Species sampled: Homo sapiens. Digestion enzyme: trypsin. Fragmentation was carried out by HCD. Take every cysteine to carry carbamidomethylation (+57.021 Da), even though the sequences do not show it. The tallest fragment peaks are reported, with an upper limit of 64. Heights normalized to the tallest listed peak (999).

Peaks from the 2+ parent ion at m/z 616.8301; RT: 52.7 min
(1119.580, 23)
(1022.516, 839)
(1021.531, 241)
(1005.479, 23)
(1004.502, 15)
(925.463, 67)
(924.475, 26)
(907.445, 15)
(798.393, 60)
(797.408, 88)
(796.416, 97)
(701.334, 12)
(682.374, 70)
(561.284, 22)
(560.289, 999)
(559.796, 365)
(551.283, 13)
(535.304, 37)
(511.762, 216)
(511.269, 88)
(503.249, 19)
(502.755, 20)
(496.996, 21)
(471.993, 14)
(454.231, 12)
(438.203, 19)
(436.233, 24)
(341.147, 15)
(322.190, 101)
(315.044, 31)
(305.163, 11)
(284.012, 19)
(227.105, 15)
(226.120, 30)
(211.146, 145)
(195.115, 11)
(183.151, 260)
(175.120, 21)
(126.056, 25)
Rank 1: LPPQ[+0.9840]NFVNFR
Estimated probability: 0.65
Other possibilities: LPPQN[+0.9840]FVNFR (confidence 0.35)
These differ only in where the modification sits.
What each peak is (top candidate): 175.120 is y1 | 322.190 is y2 | 436.233 is y3 | 535.304 is y4 | 682.374 is y5 | 796.416 is y6 | 925.463 is y7 | 1022.516 is y8 | 511.762 is y8²⁺ | 1119.580 is y9 | 560.289 is y9²⁺ | 211.146 is b2 | 551.283 is b5 | 305.163 is y2-NH3 | 1005.479 is y8-NH3 | 503.249 is y8-NH3²⁺ | 183.151 is a2 | 195.115 is internal-PP | 227.105 is internal-PQ[+0.9840] | 341.147 is internal-PQ[+0.9840]N | 438.203 is internal-PPQ[+0.9840]N | 701.334 is internal-PQ[+0.9840]NFVN